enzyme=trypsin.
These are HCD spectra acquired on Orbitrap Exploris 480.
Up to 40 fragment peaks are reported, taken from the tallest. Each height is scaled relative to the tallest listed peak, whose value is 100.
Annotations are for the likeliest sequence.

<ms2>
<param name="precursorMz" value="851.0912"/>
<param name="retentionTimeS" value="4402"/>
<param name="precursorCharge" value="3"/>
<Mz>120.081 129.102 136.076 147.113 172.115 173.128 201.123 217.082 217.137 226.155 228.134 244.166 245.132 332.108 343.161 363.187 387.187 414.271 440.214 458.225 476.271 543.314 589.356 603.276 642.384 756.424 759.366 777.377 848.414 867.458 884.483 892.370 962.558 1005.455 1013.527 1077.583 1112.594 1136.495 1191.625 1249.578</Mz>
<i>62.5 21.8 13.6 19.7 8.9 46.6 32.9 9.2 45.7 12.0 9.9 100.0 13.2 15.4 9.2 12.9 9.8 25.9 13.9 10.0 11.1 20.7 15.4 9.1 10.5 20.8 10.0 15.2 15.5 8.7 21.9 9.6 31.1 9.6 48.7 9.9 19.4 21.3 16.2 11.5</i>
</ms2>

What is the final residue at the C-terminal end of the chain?
K = lysine.

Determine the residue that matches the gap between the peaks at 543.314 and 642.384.
Gap of 99.070 observed, consistent with residue mass 99.068 for valine (V).

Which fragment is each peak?
Imm-F 120.081; y1-H2O 129.102; Imm-Y 136.076; y1 147.113; a2 173.128; b2 201.123; SE internal 217.082; y2-H2O 226.155; GVA internal 228.134; y2 244.166; SED internal 332.108; NVE internal 343.161; b4 387.187; y4 414.271; b5-H2O 440.214; b5 458.225; y5 543.314; b6-H2O 603.276; y6 642.384; y7 756.424; b8-H2O 759.366; b8 777.377; b9 848.414; y8-NH3 867.458; y8 884.483; y9 1013.527; y10 1112.594

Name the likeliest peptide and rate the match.
SLADAYGVALSEDFVEQNVEGLPK, very high, 99%

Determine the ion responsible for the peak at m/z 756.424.
Assignment for m/z 756.424: y7, i.e. the last 7 residues (NVEGLPK), charge 1+.